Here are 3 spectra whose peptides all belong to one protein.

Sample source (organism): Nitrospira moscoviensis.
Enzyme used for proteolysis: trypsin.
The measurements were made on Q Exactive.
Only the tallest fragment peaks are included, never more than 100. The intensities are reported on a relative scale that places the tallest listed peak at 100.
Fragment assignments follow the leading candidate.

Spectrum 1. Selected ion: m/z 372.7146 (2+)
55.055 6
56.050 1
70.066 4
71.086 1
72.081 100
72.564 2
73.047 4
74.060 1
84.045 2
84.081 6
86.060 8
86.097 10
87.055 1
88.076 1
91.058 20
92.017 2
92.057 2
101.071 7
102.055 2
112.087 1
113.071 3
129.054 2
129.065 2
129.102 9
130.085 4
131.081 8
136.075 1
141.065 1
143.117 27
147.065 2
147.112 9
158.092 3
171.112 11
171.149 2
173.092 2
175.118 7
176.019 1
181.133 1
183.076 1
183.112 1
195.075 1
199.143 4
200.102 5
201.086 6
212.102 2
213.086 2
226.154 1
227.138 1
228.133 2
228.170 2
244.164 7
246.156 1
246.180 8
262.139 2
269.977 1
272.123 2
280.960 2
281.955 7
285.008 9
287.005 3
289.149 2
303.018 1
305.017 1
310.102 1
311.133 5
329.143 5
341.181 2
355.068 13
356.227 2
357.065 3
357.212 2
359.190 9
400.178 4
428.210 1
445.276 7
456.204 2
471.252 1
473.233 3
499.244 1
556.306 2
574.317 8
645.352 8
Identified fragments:
- y1 +K, 147.112
- y2 +V, 246.180
- y4 +AQ, 445.276
- y5 +E, 574.317
- y6 +A, 645.352
- b2 +VA, 171.112
- b5 +EAQ, 499.244
- y1-18, 129.102
- y1-17, 130.085
- y2-18, 228.170
- y3-18, 356.227
- y3-17, 357.212
- y5-18, 556.306
- a2, 143.117
- a5, 471.252
- internal AE-28, 173.092
- internal AE-18, 183.076
- internal AQ, 200.102
- internal AE, 201.086
- internal QV, 228.133
- internal AEA, 272.123
- internal EAQ-18, 311.133
- internal EAQ, 329.143
- internal AEAQ, 400.178
- internal EAQV, 428.210
- V immonium, 72.081
- E-18 immonium, 84.045
- K-17 immonium, 84.081
- Q immonium, 101.071
- E immonium, 102.055
Best candidate: VAEAQVK
Confidence: probable, 95%

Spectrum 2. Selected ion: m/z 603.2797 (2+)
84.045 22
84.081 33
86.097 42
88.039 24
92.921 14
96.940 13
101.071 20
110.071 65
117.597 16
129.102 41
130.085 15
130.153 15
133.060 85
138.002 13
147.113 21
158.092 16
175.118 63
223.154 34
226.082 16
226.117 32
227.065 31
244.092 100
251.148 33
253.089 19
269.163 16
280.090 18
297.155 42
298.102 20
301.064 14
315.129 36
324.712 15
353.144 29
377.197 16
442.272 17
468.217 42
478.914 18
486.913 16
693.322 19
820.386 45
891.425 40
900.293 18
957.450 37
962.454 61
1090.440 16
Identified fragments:
- y1 +R, 175.118
- y3 +MA, 377.197
- y7, 820.386
- y8 +A, 891.425
- y9 +A, 962.454
- b2 +DQ, 244.092
- b3 +A, 315.129
- y1-17, 158.092
- b2-18, 226.082
- b2-17, 227.065
- b3-17, 298.102
- a1, 88.039
- E-18 immonium, 84.045
- L/I immonium, 86.097
- Q immonium, 101.071
Best candidate: DQAASNLEMAR
Confidence: confident, 99%

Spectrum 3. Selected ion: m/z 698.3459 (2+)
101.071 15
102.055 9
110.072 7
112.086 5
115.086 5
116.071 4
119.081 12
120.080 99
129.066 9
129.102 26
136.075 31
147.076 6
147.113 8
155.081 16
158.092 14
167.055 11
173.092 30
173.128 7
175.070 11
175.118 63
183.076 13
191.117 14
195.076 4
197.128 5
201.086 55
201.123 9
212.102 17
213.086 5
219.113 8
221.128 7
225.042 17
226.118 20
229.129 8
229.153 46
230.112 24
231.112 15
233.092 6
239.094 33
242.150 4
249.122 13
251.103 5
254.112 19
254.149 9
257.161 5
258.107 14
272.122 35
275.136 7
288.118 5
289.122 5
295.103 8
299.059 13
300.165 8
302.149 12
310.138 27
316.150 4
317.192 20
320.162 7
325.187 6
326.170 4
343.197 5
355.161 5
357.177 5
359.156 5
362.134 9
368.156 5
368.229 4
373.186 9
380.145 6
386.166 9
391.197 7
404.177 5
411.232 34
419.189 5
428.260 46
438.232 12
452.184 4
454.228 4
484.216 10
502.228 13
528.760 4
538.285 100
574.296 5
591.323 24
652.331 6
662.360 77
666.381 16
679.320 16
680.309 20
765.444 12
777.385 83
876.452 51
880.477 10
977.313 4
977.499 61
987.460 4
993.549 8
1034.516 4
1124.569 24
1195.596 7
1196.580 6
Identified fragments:
- y1 +R, 175.118
- y4 +PGV, 428.260
- y5 +Y, 591.323
- y6 +A, 662.360
- y7 +D, 777.385
- y8 +V, 876.452
- y9 +T, 977.499
- y10 +F, 1124.569
- y11 +A, 1195.596
- b2 +EA, 201.086
- b3 +A, 272.122
- b4 +F, 419.189
- y1-17, 158.092
- y2-17, 257.161
- y4-17, 411.232
- y5-17, 574.296
- b2-18, 183.076
- b3-18, 254.112
- b5-18, 502.228
- a1, 102.055
- a2, 173.092
- a4, 391.197
- internal PG, 155.081
- internal TV-28, 173.128
- internal AF-28, 191.117
- internal TV, 201.123
- internal AF, 219.113
- internal FT-28, 221.128
- internal FT-18, 231.112
- internal FT, 249.122
- internal PGV, 254.149
- internal AFT-18, 302.149
- internal TVD, 316.150
- internal AFT, 320.162
- R-17 immonium, 112.086
- F immonium, 120.080
- Y immonium, 136.075
Best candidate: EAAFTVDAYPGVR
Confidence: confident, 99%

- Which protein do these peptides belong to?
  Putative Efflux transporter, RND family, MFP subunit, Macrolide-specific efflux protein (macA, A0A0K2G941).

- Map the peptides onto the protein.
  DQAASNLEMAR (99-109), VAEAQVK (159-165), EAAFTVDAYPGVR (240-252).

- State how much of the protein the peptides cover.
  Sequence coverage: 31/415 residues, 7%.